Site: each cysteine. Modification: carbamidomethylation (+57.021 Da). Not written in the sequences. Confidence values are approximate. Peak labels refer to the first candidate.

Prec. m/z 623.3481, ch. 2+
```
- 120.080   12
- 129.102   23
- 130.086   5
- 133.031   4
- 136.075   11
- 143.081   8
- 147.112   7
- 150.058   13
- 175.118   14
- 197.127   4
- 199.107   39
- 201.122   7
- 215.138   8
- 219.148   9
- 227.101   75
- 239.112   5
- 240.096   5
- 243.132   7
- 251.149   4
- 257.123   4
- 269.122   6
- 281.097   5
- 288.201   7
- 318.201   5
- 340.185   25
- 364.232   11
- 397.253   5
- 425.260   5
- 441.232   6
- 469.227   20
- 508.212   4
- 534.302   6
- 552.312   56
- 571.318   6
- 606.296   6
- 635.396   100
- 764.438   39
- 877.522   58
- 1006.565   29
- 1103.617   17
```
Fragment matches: 175.118: y1, 288.201: y2, 425.260: y3, 635.396: y5, 318.201: y5(2+), 764.438: y6, 877.522: y7, 1006.565: y8, 1103.617: y9, 552.312: y9(2+), 143.081: b2, 199.107: internal PE-CO, 215.138: internal EL-CO, 227.101: internal PE, 243.132: internal EL, 251.149: internal LH, 340.185: internal PEL, 364.232: internal LHL, 469.227: internal PELE
Matches:
- AAPELEPLHLR	firm
Modified residues: none
Calculated mass: 1244.6877 Da
Error: -4.9 ppm
Explained intensity: 78%
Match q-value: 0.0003
Protein match: Titin (Ttn, A2ASS6)
Protein's organism: Mus musculus
Neutral mass: 1244.682 Da
Cleavage: one end was not made by the enzyme
Residues whose order the peaks leave open: P7-L8

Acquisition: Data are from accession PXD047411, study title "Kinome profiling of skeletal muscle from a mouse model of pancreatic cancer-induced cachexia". Sample source (organism): Mus musculus. Proteins were digested with trypsin. Acquisition: HCD on Q Exactive HF.